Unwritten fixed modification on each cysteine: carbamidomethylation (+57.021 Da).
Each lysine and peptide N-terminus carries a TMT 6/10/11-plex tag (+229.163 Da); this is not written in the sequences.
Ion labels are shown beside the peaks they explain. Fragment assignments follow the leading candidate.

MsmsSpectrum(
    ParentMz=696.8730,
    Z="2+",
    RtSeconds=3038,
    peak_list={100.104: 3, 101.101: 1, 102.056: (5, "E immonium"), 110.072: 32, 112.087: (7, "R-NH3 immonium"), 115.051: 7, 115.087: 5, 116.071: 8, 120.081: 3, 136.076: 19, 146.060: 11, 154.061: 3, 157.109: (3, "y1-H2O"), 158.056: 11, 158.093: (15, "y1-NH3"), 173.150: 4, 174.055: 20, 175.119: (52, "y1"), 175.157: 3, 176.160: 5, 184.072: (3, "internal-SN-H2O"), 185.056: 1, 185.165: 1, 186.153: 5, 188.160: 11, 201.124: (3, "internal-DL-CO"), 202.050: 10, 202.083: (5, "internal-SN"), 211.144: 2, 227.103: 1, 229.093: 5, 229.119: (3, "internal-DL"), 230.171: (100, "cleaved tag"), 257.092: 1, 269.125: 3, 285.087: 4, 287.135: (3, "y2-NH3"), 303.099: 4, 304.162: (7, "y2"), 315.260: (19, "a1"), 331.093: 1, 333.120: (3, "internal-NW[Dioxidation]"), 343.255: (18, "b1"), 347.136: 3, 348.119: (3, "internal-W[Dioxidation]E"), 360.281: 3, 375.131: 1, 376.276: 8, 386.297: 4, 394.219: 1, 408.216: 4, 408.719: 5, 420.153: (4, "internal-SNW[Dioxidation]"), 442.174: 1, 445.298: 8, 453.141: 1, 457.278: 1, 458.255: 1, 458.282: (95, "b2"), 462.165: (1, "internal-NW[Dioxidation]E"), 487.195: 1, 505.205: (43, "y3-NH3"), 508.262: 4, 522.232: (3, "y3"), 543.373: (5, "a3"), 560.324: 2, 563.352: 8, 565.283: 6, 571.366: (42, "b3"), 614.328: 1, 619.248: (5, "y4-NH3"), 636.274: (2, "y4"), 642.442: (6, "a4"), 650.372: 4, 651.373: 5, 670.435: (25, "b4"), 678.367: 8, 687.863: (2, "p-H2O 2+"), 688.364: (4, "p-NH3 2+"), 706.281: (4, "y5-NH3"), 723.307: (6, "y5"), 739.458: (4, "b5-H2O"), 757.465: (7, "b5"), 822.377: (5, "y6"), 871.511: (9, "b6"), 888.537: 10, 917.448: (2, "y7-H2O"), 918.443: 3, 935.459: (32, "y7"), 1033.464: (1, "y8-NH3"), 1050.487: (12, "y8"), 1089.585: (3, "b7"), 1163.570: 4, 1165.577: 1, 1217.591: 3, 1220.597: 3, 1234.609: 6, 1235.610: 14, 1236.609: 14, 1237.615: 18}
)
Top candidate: LDLVSNW[Dioxidation]ER - good
Calculated mass: 1391.7248 Da | Precursor error: +4.8 ppm | Cleavages seen: 8 of 8 | Taxon: Mus musculus | Observed mass: 1391.731 Da | Order not shown by the fragments: none

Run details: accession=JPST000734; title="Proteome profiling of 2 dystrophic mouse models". Sample from Mus musculus. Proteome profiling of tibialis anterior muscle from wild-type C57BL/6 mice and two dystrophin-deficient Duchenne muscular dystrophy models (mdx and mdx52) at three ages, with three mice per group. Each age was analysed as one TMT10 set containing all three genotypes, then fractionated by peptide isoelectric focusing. Recorded for this sample: strain: C57BL/6 background; material: tibialis anterior muscle; health: mixed: healthy and Duchenne muscular dystrophy models; time: 80 weeks of age; multiplexed genotypes: wild type, mdx, mdx52 (3 mice each); fraction: IEF fraction 39. The protease here was trypsin. Mass spectrometer: Q Exactive. Fragmentation method: HCD.